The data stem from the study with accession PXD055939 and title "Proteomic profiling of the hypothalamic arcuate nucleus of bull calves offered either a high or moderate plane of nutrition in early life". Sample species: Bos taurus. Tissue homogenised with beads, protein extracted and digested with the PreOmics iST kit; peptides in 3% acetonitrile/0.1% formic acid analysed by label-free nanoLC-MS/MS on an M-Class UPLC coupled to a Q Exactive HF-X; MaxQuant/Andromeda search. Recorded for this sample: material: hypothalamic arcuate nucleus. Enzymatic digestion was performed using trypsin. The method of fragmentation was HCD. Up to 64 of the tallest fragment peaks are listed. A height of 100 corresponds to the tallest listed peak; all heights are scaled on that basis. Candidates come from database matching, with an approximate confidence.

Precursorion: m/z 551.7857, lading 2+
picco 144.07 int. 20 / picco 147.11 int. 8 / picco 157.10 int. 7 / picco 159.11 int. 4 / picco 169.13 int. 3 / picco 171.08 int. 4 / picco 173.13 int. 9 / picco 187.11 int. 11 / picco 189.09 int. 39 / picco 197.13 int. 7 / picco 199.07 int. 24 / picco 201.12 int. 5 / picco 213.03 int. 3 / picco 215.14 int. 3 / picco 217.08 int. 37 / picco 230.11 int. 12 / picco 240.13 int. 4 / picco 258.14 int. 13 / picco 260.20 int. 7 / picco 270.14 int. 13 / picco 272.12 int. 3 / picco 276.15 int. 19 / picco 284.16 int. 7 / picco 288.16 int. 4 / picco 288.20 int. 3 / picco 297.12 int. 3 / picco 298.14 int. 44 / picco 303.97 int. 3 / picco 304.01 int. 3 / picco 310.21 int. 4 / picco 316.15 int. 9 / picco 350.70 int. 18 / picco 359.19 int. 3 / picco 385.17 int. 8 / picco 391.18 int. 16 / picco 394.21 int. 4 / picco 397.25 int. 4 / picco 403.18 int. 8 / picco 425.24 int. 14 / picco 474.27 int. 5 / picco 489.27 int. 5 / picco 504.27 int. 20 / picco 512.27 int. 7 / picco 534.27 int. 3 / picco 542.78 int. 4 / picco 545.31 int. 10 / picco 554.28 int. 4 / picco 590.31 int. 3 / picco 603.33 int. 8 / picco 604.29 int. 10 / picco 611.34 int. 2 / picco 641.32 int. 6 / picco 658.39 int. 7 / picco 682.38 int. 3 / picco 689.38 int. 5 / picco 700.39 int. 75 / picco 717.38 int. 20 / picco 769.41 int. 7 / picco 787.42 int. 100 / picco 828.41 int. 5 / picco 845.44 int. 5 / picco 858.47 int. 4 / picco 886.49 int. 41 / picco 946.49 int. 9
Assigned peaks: y1 (147.11), y2 (276.15), y3 (391.18), y4 (504.27), y5 (603.33), y6 (700.39), y6²⁺ (350.70), y7 (787.42), y7²⁺ (394.21), y8 (886.49), b2 (217.08), b3 (316.15), b4 (403.18), y2-H2O (258.14), y6-H2O (682.38), y7-H2O (769.41), b2-H2O (199.07), b3-H2O (298.14), b4-H2O (385.17), a2 (189.09), a3 (288.16), prec-H2O²⁺ (542.78), int(VS-CO) (159.11), int(PV-CO) (169.13), int(TV-CO) (173.13), int(VS) (187.11), int(PV) (197.13), int(TV) (201.12), int(VSP) (284.16), int(PVL) (310.21), int(SPVL) (397.25), int(PVLD) (425.24), int(PVLDE) (554.28)
Best match: DTVSPVLDEK, very strong
PTMs: none; Molecular formula: C47H79N11O19; Monoisotopic mass: 1101.5554 Da; Precursor error: +1.3 ppm; Matched intensity: 75%; Bond coverage: 8 of 9; Species: Bos taurus; Order not shown by the fragments: D1-T2